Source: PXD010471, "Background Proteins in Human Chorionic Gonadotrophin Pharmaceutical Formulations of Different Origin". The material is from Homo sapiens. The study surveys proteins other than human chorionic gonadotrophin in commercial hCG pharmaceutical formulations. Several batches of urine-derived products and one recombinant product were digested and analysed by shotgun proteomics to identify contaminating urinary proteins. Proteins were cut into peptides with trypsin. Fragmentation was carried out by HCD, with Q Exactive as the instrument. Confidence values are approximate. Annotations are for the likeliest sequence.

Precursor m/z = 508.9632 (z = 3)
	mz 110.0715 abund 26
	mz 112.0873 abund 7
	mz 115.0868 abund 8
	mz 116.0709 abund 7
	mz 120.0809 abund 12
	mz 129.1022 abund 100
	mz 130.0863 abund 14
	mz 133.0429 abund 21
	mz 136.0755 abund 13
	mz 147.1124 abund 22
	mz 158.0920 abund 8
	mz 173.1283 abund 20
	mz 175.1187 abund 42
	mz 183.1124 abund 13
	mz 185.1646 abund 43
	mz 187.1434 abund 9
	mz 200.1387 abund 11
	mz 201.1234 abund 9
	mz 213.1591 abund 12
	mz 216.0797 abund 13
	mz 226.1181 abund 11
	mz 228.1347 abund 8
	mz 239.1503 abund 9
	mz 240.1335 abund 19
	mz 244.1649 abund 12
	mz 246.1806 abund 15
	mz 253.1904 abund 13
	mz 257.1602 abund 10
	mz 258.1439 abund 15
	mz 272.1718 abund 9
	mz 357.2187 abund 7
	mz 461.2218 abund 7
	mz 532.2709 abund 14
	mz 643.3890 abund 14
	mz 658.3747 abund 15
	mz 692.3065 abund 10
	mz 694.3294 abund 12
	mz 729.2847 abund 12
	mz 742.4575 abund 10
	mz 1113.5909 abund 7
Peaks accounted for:
m/z 185.1646: a2
m/z 213.1591: b2
m/z 246.1806: y2
m/z 357.2187: y3-NH3
m/z 1113.5909: y10
Rank 1: VLAKPQNTAEVQKV, low
Observed mass: 1523.868 Da